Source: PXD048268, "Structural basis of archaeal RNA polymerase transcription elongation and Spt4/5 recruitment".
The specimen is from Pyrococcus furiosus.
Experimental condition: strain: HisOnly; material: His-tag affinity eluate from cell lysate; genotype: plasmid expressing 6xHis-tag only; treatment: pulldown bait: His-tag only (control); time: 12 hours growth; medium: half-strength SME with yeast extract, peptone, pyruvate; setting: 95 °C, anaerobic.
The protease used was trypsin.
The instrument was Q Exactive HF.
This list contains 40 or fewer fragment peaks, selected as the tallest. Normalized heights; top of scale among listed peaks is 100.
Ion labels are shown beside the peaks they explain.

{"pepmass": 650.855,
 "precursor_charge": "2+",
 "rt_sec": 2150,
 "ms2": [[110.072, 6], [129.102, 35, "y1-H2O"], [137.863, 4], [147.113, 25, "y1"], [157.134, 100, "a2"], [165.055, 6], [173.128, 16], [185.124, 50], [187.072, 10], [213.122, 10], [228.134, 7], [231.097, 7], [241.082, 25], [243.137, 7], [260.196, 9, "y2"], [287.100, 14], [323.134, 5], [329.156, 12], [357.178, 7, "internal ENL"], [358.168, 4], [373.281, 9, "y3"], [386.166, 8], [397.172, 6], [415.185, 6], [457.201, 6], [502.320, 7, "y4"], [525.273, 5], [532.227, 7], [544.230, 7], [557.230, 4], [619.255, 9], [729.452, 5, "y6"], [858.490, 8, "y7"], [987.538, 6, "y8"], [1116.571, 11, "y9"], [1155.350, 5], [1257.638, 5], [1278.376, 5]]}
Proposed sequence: ALEEENLELLK (confident, 99%)
PTMs: none
Formula: C57H97N13O21
Theoretical neutral mass: 1299.6922 Da
Intensity explained: 47%
From protein: Digeranylgeranylglycerophospholipid reductase (PF0097, Q8U4J0)
Position in protein: 304-314
Protein's organism: Pyrococcus furiosus